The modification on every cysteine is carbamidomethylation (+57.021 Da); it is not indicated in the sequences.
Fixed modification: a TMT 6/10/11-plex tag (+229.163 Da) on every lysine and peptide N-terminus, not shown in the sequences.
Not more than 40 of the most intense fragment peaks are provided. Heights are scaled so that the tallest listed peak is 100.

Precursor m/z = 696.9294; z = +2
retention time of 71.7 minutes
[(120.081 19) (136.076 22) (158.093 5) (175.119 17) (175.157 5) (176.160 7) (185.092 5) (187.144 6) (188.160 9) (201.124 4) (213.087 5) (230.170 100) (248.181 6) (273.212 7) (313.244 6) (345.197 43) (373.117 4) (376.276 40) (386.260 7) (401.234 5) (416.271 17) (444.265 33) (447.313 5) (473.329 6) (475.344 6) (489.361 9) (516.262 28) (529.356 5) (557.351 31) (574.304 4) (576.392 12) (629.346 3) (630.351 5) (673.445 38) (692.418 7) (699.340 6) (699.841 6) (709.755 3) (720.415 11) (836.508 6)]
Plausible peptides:
- DVLYPSLK (very strong, 99%)
Calculated mass: 1391.8430 Da
Backbone bonds with an ion: 7 of 7
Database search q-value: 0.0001
Residues whose order the peaks leave open: none
Ions assigned:
[(120.081 19) [none] (136.076 22) [imm Y] (158.093 5) [none] (175.119 17) [none] (175.157 5) [none] (176.160 7) [none] (185.092 5) [internal-PS] (187.144 6) [none] (188.160 9) [none] (201.124 4) [internal-SL] (213.087 5) [none] (230.170 100) [cleaved tag] (248.181 6) [none] (273.212 7) [none] (313.244 6) [none] (345.197 43) [b1] (373.117 4) [none] (376.276 40) [y1] (386.260 7) [none] (401.234 5) [none] (416.271 17) [a2] (444.265 33) [b2] (447.313 5) [none] (473.329 6) [none] (475.344 6) [none] (489.361 9) [y2] (516.262 28) [none] (529.356 5) [a3] (557.351 31) [b3] (574.304 4) [none] (576.392 12) [y3] (629.346 3) [none] (630.351 5) [none] (673.445 38) [y4] (692.418 7) [a4] (699.340 6) [none] (699.841 6) [none] (709.755 3) [none] (720.415 11) [b4] (836.508 6) [y5]]

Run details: Biological source: Mus musculus. Digest: trypsin. These spectra were measured on Q Exactive HF.